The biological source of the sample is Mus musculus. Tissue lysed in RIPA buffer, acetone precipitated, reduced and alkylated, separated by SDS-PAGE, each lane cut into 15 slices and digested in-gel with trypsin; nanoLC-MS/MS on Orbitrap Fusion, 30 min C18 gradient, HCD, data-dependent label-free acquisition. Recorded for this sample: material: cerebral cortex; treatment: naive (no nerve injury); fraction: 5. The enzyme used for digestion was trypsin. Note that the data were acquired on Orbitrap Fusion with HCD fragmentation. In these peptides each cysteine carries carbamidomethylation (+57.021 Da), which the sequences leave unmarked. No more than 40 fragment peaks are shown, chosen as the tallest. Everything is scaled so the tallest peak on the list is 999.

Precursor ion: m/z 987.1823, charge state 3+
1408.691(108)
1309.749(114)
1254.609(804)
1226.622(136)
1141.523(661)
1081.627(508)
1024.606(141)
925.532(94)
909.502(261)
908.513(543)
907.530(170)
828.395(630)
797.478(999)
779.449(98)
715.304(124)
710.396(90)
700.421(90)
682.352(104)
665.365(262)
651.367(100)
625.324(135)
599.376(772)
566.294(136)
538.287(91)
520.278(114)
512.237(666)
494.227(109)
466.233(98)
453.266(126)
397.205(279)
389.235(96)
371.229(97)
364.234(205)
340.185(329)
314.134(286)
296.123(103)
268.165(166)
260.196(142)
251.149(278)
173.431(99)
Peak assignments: 260.196 (y2 +LK), 389.235 (y3 +E), 599.376 (y5 +PL), 700.421 (y6 +T), 797.478 (y7 +P), 925.532 (y8 +Q), 1024.606 (y9 +V), 1081.627 (y10 +G), 1309.749 (y12 +DL), 251.149 (b2 +IH), 364.234 (b3 +I), 566.294 (b5 +SD), 665.365 (b6 +V), 828.395 (b7 +M[Dioxidation]), 1141.523 (b10 +PTD), 1254.609 (b11 +L), 1408.691 (b13 +PG), 371.229 (y3-18), 907.530 (y8-18), 908.513 (y8-17), 268.165 (internal-LPG), 296.123 (internal-PTD-18), 314.134 (internal-PTD), 340.185 (internal-PLE), 512.237 (internal-PGLED), 538.287 (internal-PTPLE), 625.324 (internal-PGLEDL)
Likeliest peptide: IHISDVM[Dioxidation]PTDLPGLEDLGVQPTPLELK
Posterior probability: 0.90
Modifications: dioxidation on M7
Precursor mass error: -0.3 ppm
Protein: NADH dehydrogenase [ubiquinone] 1 alpha subcomplex subunit 9, mitochondrial (Ndufa9, Q9DC69)
Protein positions: 322-348
Protein's organism: Mus musculus
Measured neutral mass: 2958.525 Da
Residues whose order the peaks leave open: I1-H2, S4-D5, P8-D10, P12-G13, L14-E15, D16-L17, P23-L24, L26-K27